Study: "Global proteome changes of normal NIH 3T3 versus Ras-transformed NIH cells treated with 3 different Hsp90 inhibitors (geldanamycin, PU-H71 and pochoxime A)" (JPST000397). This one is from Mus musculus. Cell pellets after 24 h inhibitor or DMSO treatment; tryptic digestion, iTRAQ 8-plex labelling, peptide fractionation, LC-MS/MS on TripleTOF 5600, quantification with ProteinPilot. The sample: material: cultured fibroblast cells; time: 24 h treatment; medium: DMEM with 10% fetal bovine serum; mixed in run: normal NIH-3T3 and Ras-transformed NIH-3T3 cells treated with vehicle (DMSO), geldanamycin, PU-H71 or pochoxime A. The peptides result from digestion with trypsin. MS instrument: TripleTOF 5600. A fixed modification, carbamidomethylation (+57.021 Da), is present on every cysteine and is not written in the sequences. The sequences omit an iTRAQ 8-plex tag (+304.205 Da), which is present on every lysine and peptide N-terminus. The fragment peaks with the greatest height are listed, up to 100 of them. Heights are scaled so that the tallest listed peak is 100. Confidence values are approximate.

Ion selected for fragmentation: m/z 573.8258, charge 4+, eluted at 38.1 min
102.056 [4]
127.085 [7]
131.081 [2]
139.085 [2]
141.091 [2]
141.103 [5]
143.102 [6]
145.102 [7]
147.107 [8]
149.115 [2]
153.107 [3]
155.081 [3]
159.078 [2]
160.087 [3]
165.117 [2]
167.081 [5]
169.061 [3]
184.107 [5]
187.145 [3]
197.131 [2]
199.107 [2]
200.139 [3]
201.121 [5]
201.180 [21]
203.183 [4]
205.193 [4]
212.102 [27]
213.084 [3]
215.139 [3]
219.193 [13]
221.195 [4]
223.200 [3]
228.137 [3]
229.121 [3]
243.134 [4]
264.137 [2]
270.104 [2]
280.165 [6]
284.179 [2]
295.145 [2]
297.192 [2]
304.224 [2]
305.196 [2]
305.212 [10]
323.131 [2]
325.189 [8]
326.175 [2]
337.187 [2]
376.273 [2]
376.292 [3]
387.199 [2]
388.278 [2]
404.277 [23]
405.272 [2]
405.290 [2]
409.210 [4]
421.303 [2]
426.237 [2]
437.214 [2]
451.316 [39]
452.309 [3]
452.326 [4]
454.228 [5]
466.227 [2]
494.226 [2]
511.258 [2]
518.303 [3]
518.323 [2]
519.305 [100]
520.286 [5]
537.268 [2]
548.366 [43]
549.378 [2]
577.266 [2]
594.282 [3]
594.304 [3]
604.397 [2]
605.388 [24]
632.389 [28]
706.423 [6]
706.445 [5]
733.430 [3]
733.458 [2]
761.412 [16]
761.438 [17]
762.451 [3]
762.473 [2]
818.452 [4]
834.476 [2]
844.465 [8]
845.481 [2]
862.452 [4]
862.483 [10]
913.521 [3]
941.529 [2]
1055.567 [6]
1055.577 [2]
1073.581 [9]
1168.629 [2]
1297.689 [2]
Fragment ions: 102.056 (imm. E), 127.085 (GP-CO internal), 155.081 (GP internal), 184.107 (PN-CO internal), 187.145 (TL-CO internal), 199.107 (TP internal), 212.102 (PN internal), 215.139 (TL internal), 243.134 (IE internal), 305.212 (whole tag), 376.292 (a1), 404.277 (b1), 451.316 (y1), 454.228 (PNLE internal), 519.305 (b2), 548.366 (y2), 604.397 (a3), 605.388 (y3), 632.389 (b3), 706.445 (y4), 761.438 (b4), 844.465 (b5-H2O), 862.483 (b5), 941.529 (b6-H2O), 1055.567 (b7-H2O), 1073.581 (b7), 1168.629 (b8-H2O), 1297.689 (b9-H2O)
ID: VDIETPNLEGTLTGPK, 99%
Modified residues: only the fixed ones; Calculated mass: 2291.2834 Da; Protein match: AHNAK nucleoprotein (Ahnak, E9Q616); Location: 547-562; Species: Mus musculus; Neutral mass: 2291.274 Da; Order not shown by the fragments: P6-N7, L8-L12